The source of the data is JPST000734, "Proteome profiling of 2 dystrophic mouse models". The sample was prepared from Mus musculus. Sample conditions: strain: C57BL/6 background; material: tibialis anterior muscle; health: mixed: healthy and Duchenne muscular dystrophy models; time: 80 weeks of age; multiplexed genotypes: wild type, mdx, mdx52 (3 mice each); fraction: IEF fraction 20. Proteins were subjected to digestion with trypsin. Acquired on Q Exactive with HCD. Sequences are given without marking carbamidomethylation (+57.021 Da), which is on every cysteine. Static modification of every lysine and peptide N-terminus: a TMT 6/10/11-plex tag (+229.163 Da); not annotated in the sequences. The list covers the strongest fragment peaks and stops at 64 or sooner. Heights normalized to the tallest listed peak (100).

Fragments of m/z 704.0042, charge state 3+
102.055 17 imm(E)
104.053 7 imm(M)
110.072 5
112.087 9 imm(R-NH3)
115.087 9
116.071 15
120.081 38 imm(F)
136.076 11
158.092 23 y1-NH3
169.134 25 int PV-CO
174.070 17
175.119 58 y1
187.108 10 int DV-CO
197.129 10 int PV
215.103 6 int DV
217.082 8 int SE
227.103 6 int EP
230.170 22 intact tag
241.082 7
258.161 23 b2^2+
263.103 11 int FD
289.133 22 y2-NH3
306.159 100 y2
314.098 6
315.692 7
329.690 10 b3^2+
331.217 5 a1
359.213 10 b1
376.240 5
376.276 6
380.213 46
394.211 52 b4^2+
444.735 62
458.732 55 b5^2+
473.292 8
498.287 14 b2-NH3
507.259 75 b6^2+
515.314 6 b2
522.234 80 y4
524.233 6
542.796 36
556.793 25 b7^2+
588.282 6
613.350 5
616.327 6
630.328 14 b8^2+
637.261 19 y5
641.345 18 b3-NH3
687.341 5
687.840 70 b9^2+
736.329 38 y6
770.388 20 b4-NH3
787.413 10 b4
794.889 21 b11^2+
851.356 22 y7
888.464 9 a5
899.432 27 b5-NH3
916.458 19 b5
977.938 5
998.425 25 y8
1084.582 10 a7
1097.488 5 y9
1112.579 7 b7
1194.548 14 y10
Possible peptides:
  ERE[Methyl]EEPVFDVDSEMR - strong
Monoisotopic mass: 2108.9887 Da; Bonds covered: 13 of 14; Protein match: Titin (Ttn, A2ASS6); Residues: 27968-27982